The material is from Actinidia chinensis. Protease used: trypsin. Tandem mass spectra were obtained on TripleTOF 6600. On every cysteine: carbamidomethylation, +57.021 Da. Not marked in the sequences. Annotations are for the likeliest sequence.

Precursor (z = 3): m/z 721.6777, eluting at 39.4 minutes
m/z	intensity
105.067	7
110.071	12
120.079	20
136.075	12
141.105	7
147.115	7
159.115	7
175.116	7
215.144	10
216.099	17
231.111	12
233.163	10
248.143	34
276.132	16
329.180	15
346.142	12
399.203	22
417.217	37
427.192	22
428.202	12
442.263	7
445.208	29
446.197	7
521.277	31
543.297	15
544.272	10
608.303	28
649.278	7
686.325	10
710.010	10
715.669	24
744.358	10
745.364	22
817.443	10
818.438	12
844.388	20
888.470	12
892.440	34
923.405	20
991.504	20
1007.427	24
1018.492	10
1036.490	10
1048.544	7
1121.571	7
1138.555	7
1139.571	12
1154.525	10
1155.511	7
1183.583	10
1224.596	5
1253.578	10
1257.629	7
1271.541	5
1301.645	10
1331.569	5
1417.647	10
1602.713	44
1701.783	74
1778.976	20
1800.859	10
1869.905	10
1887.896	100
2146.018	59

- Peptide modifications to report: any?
  None to report.

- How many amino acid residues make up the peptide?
  Its length is 18 residues.

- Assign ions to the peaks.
  147.12 y1 +K, 521.28 y4 +PYN, 608.30 y5 +S, 745.36 y6 +H, 892.44 y7 +F, 991.50 y8 +V, 1138.56 y9 +F, 1301.65 y10 +Y, 744.36 y12(2+) +AD, 1602.71 y13 +D, 1701.78 y14 +V, 1800.86 y15 +V, 1887.90 y16 +S, 276.13 b2 +QF, 1869.91 y16-H2O, 346.14 b3-NH3, 445.21 b4-NH3, 543.30 b5-H2O, 544.27 b5-NH3, 844.39 b8-H2O, 1007.43 b9-H2O, 1154.53 b10-H2O, 1155.51 b10-NH3, 1253.58 b11-H2O, 248.14 a2, 715.67 prec-H2O(3+), 110.07 immonium H, 120.08 immonium F, 136.08 immonium Y

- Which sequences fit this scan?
  QFSVVDADYFVFHSPYNK
Estimated confidence: 99%

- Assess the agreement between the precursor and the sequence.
  That is an error of +0.2 ppm, since the calculated m/z is 721.6776.

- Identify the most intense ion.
  m/z: 1887.896 | Ion: y16 | Description: the last 16 residues (SVVDADYFVFHSPYNK), charge 1+

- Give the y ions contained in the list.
  y1, y4, y5, y6, y7, y8, y9, y10, y12, y13, y14, y15 and y16.

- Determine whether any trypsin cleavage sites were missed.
  Missed cleavages: none.